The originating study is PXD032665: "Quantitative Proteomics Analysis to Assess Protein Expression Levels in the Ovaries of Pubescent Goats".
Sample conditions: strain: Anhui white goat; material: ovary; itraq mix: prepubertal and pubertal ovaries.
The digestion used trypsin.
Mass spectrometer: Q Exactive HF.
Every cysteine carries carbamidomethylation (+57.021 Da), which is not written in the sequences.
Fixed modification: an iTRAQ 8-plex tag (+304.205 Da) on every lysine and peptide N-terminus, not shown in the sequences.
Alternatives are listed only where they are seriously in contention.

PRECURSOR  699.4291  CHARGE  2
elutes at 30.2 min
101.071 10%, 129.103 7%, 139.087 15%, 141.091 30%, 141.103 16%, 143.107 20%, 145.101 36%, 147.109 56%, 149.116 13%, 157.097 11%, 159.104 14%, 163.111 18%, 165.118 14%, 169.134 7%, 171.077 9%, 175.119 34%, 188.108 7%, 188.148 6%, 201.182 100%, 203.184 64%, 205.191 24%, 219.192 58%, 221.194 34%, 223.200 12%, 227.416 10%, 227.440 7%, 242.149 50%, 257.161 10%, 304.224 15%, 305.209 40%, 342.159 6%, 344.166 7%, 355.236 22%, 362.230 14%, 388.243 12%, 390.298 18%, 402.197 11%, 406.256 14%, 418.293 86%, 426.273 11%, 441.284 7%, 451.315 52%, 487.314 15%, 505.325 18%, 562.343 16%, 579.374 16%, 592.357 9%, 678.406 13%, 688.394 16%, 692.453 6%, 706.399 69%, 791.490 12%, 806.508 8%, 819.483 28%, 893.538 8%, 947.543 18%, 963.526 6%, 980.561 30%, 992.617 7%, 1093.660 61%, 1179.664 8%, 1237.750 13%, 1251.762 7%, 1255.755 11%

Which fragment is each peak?
y1 = 451.32 | y2 = 579.37 | y3 = 692.45 | y5 = 893.54 | y6 = 980.56 | b1 = 418.29 | b2 = 505.33 | b3 = 592.36 | b4 = 706.40 | b5 = 819.48 | b6 = 947.54 | y2-NH3 = 562.34 | b2-H2O = 487.31 | b4-H2O = 688.39 | a1 = 390.30 | a4 = 678.41 | a5 = 791.49 | internal SSNI = 402.20 | Q immonium = 101.07 | tag ion = 305.21

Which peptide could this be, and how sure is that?
1. ISSNIQK (very high, 99%)

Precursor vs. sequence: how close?
The m/z should be 699.4322 in theory, so the error is -4.5 ppm.

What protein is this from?
Syntaxin-7 (STX7, A0A452ENI2), residues 18 to 24; number of other genes with the same peptide: 1.

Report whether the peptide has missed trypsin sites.
Missed sites: 0.

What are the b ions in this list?
b1, b2, b3, b4, b5 and b6.